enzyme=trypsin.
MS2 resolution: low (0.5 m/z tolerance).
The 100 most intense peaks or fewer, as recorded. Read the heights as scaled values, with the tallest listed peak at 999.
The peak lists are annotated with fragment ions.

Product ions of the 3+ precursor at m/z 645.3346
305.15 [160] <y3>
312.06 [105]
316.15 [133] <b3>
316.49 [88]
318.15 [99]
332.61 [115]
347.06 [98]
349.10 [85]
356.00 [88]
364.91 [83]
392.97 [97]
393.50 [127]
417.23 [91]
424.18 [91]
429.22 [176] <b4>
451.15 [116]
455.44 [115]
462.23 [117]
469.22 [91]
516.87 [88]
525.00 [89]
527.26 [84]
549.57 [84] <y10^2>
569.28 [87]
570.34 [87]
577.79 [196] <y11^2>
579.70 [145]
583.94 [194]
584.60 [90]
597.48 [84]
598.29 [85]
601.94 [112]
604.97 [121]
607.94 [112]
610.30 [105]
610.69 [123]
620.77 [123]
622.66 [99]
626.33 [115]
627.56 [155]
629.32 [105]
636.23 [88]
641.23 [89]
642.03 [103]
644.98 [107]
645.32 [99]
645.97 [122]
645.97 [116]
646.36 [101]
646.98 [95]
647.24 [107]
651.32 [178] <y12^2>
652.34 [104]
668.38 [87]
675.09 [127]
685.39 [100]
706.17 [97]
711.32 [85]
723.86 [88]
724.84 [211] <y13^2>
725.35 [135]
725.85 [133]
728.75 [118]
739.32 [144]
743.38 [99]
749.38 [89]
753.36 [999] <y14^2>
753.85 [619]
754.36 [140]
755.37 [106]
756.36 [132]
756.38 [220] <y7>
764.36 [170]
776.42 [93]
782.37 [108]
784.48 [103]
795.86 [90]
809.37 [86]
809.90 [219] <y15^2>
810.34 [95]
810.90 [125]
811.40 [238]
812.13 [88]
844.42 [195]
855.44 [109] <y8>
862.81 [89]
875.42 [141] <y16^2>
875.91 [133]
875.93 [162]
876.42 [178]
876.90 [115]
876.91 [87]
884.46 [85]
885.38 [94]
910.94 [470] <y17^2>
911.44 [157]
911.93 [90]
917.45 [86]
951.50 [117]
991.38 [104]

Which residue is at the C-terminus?
That is lysine (K).

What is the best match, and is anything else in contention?
LAMIGM[Oxidation]FGLEVQSHVTGK
Certainty: 99%

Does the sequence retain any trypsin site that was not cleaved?
There are none.

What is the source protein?
Chloroplast light-harvesting complex I protein Lhca1 (A4QPI5), residues 852 to 869 (other genes whose proteins hold it: 2).